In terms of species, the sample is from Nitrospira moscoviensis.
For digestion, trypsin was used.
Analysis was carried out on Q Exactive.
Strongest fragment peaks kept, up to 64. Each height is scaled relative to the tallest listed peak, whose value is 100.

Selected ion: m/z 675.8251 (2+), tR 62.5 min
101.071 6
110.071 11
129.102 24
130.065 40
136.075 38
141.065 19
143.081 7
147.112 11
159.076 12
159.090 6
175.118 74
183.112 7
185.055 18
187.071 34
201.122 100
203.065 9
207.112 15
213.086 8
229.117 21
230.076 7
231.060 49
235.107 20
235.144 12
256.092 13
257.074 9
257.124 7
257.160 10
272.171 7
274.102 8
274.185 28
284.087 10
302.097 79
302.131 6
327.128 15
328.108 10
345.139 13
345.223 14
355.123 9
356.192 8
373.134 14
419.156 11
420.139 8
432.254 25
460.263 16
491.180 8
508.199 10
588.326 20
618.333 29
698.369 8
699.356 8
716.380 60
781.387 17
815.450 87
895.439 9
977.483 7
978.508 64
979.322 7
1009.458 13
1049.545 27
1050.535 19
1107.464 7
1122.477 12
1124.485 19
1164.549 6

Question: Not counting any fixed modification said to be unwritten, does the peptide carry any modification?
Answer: Yes, as follows: deamidation on N2.

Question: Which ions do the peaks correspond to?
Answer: {"175.118": "y1", "274.185": "y2", "460.263": "y3", "588.326": "y4", "716.380": "y5", "815.450": "y6", "978.508": "y7", "1049.545": "y8", "187.071": "b2", "302.097": "b3", "373.134": "b4", "257.160": "y2-NH3", "699.356": "y5-NH3", "284.087": "b3-H2O", "355.123": "b4-H2O", "159.076": "a2", "274.102": "a3", "345.139": "a4", "203.065": "internal-N[+0.9840]D-CO", "207.112": "internal-AY-CO", "231.060": "internal-N[+0.9840]D", "235.107": "internal-AY", "257.124": "internal-QQ", "356.192": "internal-VQQ", "101.071": "imm Q", "136.075": "imm Y", "159.090": "imm W"}

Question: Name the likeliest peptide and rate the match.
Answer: AN[+0.9840]DAYVQQWVR
Reliability: 99%

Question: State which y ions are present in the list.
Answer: y1, y2, y3, y4, y5, y6, y7 and y8.